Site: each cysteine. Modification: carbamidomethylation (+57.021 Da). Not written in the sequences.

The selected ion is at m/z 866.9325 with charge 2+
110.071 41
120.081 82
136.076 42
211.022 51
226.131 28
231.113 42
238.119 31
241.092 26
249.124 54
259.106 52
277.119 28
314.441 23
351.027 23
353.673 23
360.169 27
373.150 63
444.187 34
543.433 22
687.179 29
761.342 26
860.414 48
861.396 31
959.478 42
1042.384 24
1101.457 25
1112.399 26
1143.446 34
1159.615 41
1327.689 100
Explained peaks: 761.342 -> y7; 860.414 -> y8; 959.478 -> y9; 1159.615 -> y11; 1327.689 -> y13; 259.106 -> b3; 241.092 -> b3-H2O; 231.113 -> a3; 120.081 -> imm(F)
Call: GNSFPASLVVAAEEGER
Confidence in the match: probable, 90%
Chemical formula: C74H117N21O27
Calculated monoisotopic mass: 1731.8428 Da
Precursor mass error: +4.4 ppm
Bonds covered: 6 of 16
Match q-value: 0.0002
Species: Homo sapiens
Order taken from the database: G1-S3, P5-A6, S7-L8, A11-R17

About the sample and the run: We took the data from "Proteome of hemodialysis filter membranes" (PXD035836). The biological material was derived from Homo sapiens. The peptides come from proteins digested with trypsin. Method used for fragmentation: HCD.